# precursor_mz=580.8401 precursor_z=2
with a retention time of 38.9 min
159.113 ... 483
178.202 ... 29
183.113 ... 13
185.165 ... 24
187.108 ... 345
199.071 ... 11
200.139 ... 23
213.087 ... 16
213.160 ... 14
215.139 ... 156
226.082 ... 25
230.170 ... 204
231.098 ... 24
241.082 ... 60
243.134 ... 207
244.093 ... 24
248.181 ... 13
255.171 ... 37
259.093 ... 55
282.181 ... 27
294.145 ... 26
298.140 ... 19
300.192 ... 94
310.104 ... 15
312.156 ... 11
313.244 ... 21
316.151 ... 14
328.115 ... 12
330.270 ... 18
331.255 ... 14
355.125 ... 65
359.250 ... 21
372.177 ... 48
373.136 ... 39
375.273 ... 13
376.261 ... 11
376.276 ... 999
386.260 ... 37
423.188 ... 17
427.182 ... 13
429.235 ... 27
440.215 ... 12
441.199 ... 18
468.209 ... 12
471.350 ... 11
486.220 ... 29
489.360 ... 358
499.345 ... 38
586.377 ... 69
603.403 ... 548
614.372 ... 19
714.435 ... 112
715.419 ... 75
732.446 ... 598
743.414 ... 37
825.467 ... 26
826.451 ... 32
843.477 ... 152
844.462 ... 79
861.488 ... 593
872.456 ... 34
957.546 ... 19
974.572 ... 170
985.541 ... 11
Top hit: SVIEENIK[TMT6plex] [very strong]
Modified residues: a TMT 6/10/11-plex tag on K8
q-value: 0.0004
Protein's organism: Mus musculus
Stretches of unproven order: S1-V2
Ion assignments: 159.11: a2+ | 185.17: internal-VI-CO | 187.11: b2+ | 213.16: internal-VI | 215.14: internal-IE-CO | 226.08: internal-EN-H2O | 230.17: cleaved tag | 231.10: internal-EE-CO | 241.08: internal-EE-H2O | 243.13: internal-IE | 244.09: internal-EN | 259.09: internal-EE | 282.18: b3-H2O+ | 300.19: b3+ | 355.13: internal-EEN-H2O | 359.25: y1-NH3+ | 372.18: internal-IEE | 373.14: internal-EEN | 376.28: y1+ | 429.24: b4+ | 471.35: y2-H2O+ | 486.22: internal-IEEN | 489.36: y2+ | 586.38: y3-NH3+ | 603.40: y3+ | 714.44: y4-H2O+ | 715.42: y4-NH3+ | 732.45: y4+ | 843.48: y5-H2O+ | 844.46: y5-NH3+ | 861.49: y5+ | 957.55: y6-NH3+ | 974.57: y6+

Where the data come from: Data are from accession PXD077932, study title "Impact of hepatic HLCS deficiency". Sample: Mus musculus. Proteins were subjected to digestion with trypsin. Data were collected with HCD fragmentation on Orbitrap Fusion Lumos.